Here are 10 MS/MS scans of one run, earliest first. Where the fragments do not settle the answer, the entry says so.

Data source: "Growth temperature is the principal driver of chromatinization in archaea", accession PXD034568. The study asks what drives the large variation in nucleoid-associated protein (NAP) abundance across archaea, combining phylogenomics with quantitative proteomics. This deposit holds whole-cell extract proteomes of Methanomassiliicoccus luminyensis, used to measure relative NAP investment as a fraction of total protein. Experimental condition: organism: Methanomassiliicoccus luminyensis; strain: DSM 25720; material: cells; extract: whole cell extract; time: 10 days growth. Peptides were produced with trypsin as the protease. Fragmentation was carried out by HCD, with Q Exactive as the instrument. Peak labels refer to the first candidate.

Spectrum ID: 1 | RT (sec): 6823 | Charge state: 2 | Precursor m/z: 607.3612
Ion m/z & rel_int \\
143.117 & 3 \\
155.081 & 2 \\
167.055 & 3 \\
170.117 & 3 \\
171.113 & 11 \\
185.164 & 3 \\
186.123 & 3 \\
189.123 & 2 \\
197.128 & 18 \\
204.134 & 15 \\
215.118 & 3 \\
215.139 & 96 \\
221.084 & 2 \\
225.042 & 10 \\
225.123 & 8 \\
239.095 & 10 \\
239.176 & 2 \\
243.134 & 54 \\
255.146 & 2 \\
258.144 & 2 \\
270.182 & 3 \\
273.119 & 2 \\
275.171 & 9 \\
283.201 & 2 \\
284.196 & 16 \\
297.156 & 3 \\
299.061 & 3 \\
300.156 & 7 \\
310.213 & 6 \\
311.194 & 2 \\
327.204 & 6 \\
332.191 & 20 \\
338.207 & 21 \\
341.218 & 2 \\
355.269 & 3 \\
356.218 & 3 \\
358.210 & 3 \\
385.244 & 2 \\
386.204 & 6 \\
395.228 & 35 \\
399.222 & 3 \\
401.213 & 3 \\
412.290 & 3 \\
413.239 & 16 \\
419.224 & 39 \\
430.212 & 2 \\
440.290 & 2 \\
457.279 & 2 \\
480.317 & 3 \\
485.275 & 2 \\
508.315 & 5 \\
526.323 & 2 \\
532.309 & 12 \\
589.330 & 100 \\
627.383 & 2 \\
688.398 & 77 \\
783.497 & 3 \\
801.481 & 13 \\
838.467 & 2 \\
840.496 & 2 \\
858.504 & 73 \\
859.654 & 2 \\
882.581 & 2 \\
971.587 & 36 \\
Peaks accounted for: none made
Putative IDs: no reliable match

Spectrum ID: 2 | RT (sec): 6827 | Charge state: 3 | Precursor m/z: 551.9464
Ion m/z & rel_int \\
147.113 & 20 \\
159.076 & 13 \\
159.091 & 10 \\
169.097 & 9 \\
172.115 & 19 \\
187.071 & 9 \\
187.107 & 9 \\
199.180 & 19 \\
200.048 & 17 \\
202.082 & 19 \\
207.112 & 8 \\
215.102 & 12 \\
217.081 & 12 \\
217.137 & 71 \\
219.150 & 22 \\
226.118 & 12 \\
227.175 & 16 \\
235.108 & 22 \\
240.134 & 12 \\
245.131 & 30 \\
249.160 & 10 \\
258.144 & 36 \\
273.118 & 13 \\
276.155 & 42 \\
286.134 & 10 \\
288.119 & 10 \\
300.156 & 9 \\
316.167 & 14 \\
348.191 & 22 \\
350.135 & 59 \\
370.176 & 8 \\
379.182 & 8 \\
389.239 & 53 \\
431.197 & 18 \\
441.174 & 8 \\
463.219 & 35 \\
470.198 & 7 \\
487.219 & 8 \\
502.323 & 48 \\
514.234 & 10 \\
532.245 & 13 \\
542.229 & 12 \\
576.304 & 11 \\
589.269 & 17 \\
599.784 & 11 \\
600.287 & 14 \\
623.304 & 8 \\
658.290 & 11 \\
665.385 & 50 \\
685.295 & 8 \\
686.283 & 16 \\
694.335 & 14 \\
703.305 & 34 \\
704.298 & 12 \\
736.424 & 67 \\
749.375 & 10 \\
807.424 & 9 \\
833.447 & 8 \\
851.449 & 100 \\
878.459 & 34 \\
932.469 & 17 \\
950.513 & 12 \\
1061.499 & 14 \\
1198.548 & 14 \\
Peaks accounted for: y1 at 147.113 | int. TG at 159.076 | int. AD at 187.071 | int. VD-CO at 187.107 | int. LI-CO at 199.180 | int. AY-CO at 207.112 | int. VD at 215.102 | int. DT at 217.081 | a2 at 217.137 | int. LI at 227.175 | int. AY at 235.108 | b2 at 245.131 | y2-H2O at 258.144 | int. TGN at 273.118 | y2 at 276.155 | int. ADT at 288.119 | int. LAD at 300.156 | b3 at 316.167 | int. AYL at 348.191 | int. DAY at 350.135 | y3 at 389.239 | b4 at 431.197 | int. DAYL at 463.219 | y4 at 502.323 | b5-H2O at 514.234 | b5 at 532.245 | b6 at 589.269 | y5 at 665.385 | b7-H2O at 685.295 | b7-NH3 at 686.283 | b7 at 703.305 | y6 at 736.424 | y7-H2O at 833.447 | y7 at 851.449 | y8 at 950.513
Putative IDs:
  MLADTGNVDAYLIEK picked at isotope +1 (secure, 99%)
Bonds covered: 13 of 14

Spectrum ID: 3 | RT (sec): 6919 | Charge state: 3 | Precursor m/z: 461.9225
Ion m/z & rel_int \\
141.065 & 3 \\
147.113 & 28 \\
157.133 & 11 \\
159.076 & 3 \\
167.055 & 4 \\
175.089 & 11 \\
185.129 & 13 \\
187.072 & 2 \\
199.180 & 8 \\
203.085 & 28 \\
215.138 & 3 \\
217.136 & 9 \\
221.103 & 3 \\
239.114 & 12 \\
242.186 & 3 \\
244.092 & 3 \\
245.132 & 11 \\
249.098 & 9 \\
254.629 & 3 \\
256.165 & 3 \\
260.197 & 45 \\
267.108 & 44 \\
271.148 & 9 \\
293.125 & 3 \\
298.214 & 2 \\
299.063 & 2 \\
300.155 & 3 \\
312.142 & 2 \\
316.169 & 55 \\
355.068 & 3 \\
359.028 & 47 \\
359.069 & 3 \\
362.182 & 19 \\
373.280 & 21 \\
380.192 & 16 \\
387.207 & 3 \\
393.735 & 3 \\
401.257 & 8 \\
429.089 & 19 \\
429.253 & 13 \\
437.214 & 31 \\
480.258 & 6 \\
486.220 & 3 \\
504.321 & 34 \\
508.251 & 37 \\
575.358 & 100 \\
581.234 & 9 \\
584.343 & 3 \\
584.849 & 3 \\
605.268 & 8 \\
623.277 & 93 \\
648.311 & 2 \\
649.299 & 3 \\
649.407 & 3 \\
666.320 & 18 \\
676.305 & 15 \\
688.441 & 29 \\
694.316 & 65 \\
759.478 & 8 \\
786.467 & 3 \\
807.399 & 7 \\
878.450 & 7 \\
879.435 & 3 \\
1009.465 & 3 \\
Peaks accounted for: y1 at 147.113 | int. AL-CO at 157.133 | int. AD-CO at 159.076 | int. AM-CO at 175.089 | int. AL at 185.129 | int. AD at 187.072 | int. AM at 203.085 | int. MI-CO at 217.136 | a2 at 239.114 | y2-H2O at 242.186 | int. GAD at 244.092 | int. MI at 245.132 | b2-H2O at 249.098 | b5^2+ at 254.629 | int. ALA at 256.165 | y2 at 260.197 | b2 at 267.108 | int. EIG at 300.155 | b6^2+ at 312.142 | int. LAM at 316.169 | b3-H2O at 362.182 | y3 at 373.280 | b3 at 380.192 | int. ALAM at 387.207 | int. LAMI at 429.253 | b4 at 437.214 | a5 at 480.258 | y4 at 504.321 | b5 at 508.251 | y5 at 575.358 | b6-H2O at 605.268 | b6 at 623.277 | a7 at 666.320 | b7-H2O at 676.305 | y6 at 688.441 | b7 at 694.316 | y7 at 759.478 | b8 at 807.399
Putative IDs:
  HEIGADALAMIIK picked at isotope +2 (secure, 99%)
Bonds covered: 11 of 12

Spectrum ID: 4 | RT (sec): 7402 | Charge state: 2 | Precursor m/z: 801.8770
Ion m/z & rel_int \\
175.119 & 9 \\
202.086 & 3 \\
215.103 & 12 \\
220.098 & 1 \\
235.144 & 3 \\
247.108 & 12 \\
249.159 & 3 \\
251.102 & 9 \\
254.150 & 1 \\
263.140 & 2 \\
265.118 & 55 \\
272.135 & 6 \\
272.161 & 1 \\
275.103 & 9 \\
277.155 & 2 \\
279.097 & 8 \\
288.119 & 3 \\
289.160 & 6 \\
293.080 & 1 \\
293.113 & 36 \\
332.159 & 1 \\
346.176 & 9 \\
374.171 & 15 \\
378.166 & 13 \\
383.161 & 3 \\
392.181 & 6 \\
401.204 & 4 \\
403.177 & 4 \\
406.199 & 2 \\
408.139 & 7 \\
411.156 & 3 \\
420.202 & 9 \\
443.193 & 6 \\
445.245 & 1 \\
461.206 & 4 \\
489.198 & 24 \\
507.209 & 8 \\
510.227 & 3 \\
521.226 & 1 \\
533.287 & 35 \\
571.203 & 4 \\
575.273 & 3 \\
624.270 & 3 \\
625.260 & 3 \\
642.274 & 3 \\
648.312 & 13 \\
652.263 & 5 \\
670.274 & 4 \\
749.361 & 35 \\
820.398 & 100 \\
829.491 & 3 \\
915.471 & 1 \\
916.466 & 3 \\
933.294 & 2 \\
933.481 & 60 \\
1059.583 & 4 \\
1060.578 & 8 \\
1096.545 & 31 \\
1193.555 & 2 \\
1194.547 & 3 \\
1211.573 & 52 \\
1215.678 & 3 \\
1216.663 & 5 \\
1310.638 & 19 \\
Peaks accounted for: none made
Putative IDs: unassigned

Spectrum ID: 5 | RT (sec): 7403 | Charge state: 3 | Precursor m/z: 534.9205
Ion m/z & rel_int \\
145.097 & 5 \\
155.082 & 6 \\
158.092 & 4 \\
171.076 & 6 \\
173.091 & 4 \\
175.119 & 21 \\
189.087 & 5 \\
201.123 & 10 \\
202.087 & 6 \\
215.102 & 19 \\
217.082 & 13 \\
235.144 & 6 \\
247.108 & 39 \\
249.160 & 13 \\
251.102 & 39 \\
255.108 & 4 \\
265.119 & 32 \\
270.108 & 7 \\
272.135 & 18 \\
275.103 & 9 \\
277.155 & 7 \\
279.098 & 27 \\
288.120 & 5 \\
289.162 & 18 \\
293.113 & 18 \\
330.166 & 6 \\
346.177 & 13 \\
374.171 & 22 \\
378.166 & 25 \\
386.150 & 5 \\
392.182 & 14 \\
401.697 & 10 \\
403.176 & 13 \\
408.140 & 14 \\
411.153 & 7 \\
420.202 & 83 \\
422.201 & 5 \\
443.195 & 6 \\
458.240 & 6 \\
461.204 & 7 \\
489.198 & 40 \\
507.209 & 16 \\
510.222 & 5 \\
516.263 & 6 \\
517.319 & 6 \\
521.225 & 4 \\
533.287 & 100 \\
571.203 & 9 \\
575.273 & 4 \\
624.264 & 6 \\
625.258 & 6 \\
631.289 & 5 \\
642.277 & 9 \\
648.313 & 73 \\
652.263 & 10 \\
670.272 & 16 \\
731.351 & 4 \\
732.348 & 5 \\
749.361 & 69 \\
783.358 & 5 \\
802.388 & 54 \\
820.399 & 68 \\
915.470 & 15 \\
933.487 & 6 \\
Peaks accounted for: none made
Putative IDs: no peptide assigned

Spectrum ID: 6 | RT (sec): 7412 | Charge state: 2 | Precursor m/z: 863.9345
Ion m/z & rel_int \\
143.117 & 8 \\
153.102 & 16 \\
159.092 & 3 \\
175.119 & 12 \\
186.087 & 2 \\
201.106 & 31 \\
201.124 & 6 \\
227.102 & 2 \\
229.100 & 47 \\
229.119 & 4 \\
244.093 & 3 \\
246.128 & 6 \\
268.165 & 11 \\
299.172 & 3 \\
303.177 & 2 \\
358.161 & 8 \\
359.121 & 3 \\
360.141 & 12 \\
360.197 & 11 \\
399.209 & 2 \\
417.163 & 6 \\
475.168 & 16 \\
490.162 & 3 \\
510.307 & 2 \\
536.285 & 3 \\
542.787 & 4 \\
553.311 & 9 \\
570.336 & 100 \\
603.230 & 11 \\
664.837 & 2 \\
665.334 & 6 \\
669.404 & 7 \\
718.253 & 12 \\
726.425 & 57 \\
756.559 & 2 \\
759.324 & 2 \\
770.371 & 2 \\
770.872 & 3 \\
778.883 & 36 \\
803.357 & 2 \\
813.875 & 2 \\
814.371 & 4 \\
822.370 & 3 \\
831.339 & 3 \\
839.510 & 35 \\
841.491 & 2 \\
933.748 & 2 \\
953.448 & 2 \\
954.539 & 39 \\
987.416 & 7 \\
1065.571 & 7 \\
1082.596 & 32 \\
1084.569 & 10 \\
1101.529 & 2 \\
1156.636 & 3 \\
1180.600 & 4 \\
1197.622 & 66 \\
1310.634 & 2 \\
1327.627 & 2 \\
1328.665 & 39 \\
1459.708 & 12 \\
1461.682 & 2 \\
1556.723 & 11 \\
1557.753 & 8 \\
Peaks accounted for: a2 at 143.117 | b2-H2O at 153.102 | y1 at 175.119 | int. GQ at 186.087 | int. PM-CO at 201.106 | int. DI-CO at 201.124 | int. PM at 229.100 | int. DI at 229.119 | int. N[+0.9840]Q at 244.093 | b3 at 268.165 | int. LGQ at 299.172 | y2 at 303.177 | int. N[+0.9840]QD at 359.121 | int. PMM at 360.141 | y3 at 360.197 | b4 at 399.209 | int. PMMN[+0.9840] at 475.168 | int. MN[+0.9840]QD at 490.162 | y5-NH3 at 553.311 | y5 at 570.336 | int. PMMN[+0.9840]Q at 603.230 | y12^2+ at 664.837 | y6 at 669.404 | int. PMMN[+0.9840]QD at 718.253 | y7 at 726.425 | y14-NH3^2+ at 770.371 | y14-NH3^2+ isotope at 770.872 | y14^2+ at 778.883 | y8 at 839.510 | y9 at 954.539 | y10-NH3 at 1065.571 | y10 at 1082.596 | y11-NH3 at 1180.600 | y11 at 1197.622 | y12 at 1328.665 | y13 at 1459.708
Putative IDs:
  GIPMMN[+0.9840]QDIGVPLGQR (secure, 99%)
Mass error: +0.1 ppm | Bonds covered: 13 of 15

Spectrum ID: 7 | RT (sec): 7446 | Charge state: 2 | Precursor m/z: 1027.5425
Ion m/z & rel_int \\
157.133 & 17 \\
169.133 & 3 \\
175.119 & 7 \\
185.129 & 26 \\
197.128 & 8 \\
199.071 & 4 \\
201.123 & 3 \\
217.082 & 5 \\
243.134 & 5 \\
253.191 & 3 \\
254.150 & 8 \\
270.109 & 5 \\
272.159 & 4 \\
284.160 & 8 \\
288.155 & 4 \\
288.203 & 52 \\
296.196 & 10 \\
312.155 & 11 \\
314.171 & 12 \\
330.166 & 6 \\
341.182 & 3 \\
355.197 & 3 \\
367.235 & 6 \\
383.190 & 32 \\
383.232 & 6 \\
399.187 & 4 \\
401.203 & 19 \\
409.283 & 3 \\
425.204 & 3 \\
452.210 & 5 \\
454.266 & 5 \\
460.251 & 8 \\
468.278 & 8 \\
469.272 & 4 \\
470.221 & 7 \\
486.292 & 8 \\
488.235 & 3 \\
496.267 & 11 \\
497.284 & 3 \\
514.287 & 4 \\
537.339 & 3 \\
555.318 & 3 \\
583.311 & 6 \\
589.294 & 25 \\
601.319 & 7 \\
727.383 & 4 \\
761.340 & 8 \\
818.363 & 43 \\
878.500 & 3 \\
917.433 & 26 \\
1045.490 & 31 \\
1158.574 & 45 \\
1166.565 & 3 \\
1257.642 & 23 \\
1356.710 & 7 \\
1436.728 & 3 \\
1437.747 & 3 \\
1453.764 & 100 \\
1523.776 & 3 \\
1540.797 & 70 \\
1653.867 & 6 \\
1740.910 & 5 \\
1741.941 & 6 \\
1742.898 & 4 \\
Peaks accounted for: none made
Putative IDs: no peptide assigned

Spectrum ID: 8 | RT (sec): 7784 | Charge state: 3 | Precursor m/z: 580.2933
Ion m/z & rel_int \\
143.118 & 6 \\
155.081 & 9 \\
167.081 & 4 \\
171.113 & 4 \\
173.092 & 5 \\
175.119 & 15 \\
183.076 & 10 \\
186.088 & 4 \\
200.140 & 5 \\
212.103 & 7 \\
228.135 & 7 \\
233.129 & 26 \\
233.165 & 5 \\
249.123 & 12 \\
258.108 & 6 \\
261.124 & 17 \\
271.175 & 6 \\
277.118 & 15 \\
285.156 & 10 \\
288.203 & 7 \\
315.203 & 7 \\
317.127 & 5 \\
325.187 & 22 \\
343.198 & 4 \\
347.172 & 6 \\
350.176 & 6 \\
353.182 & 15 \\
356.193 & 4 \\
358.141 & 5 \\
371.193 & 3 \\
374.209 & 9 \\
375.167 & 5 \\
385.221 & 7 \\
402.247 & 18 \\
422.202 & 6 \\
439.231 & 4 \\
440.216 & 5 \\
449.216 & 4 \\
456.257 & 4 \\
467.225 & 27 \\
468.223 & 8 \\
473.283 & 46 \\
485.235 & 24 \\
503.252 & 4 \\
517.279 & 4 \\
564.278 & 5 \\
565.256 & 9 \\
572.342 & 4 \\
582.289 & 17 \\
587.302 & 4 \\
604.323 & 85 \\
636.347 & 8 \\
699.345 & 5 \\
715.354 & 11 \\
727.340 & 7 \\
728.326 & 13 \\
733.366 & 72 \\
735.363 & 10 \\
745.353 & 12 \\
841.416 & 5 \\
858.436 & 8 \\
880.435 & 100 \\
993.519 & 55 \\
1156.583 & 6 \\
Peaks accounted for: int. GL-CO at 143.118 | int. GL at 171.113 | a2 at 173.092 | y1 at 175.119 | b2-H2O at 183.076 | int. AN at 186.088 | int. LN-CO at 200.140 | int. NP at 212.103 | int. LN at 228.135 | int. PY-CO at 233.129 | int. FE-CO at 249.123 | b3 at 258.108 | int. PY at 261.124 | y2-NH3 at 271.175 | int. FE at 277.118 | int. GLN at 285.156 | y2 at 288.203 | int. MAN at 317.127 | int. LNP at 325.187 | a4 at 343.198 | b4-H2O at 353.182 | int. AGLN at 356.193 | b4 at 371.193 | int. PYL at 374.209 | int. NPY at 375.167 | y3-NH3 at 385.221 | y3 at 402.247 | y4-NH3 at 456.257 | b5-H2O at 467.225 | y4 at 473.283 | b5 at 485.235 | b6-H2O at 564.278 | b6 at 582.289 | y5-NH3 at 587.302 | y5 at 604.323 | y6-H2O at 715.354 | b7-H2O at 727.340 | b7-NH3 at 728.326 | y6 at 733.366 | b7 at 745.353 | b8-NH3 at 841.416 | b8 at 858.436 | y7 at 880.435 | y8 at 993.519 | y9 at 1156.583
Putative IDs:
  EAGLNPYLFEMANIR picked at isotope +1 (secure, 99%)
Bonds covered: 12 of 14

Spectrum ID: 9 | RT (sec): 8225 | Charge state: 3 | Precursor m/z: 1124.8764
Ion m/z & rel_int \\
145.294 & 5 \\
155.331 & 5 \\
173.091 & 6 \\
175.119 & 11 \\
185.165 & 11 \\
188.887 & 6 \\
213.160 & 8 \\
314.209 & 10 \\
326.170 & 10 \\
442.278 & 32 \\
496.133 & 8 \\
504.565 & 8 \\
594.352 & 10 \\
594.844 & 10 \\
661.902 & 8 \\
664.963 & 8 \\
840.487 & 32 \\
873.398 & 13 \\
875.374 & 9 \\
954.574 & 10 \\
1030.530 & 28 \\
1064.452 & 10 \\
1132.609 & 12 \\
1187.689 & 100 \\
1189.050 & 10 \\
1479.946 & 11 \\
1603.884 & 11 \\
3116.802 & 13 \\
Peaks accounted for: int. TA at 173.091 | y1 at 175.119 | a2 at 185.165 | b2 at 213.160 | b3 at 314.209 | int. PID at 326.170 | y4 at 442.278 | y11^2+ at 594.352 | y8 at 840.487 | y19^2+ at 1030.530 | y11 at 1187.689 | y15 at 1603.884
Putative IDs:
  VITADTYDDDGFPIDMGLMDPHLGVIEPGLR (probable, 90%)
Mass error: +0.6 ppm | Bonds covered: 8 of 30

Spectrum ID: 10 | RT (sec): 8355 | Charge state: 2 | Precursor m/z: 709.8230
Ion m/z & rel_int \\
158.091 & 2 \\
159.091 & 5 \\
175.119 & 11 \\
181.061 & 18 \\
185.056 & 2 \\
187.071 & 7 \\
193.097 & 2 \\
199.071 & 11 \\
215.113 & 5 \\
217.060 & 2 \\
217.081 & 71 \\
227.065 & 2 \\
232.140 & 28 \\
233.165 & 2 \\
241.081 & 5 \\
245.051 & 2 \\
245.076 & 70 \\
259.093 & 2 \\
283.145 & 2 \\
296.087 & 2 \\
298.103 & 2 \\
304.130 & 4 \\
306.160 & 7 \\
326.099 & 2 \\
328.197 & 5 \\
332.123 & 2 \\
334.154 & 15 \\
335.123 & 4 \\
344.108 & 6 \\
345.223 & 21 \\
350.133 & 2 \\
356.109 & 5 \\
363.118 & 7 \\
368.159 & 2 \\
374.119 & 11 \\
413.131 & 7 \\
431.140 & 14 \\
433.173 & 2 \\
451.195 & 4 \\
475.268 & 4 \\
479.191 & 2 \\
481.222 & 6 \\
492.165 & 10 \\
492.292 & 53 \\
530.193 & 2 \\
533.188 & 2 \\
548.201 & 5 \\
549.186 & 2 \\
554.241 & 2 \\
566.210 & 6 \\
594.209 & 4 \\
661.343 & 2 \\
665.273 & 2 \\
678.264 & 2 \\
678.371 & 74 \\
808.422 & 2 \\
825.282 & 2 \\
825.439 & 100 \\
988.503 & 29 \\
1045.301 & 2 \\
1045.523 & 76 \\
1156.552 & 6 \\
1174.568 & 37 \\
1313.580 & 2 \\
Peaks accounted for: none made
Putative IDs: no reliable match